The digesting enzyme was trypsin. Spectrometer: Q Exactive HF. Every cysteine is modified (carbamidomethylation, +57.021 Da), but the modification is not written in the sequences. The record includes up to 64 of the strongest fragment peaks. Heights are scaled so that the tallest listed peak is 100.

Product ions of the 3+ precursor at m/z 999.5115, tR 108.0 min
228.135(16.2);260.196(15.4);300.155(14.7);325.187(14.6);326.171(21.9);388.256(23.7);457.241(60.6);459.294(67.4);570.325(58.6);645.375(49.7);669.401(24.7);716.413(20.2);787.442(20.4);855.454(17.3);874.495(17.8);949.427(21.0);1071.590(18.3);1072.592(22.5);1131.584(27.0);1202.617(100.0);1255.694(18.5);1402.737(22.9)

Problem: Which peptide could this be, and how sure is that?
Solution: SAVQAIVGEPEVVEDASIAEQSAAWAQLK (prob. 0.99)

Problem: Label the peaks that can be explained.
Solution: internal-VQ = 228.135, y(2) = 260.196, internal-PEV = 326.171, y(3) = 388.256, b(5) = 457.241, y(4) = 459.294, b(6) = 570.325, y(5) = 645.375, b(7) = 669.401, y(6) = 716.413, y(7) = 787.442, b(9) = 855.454, y(10) = 1131.584, y(11) = 1202.617, y(13) = 1402.737

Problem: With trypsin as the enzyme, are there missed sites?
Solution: Zero.

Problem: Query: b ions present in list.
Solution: b5, b6, b7 and b9.

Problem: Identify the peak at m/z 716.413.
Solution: It is y(6) at m/z 716.413: the last 6 residues (AWAQLK), charge 1+.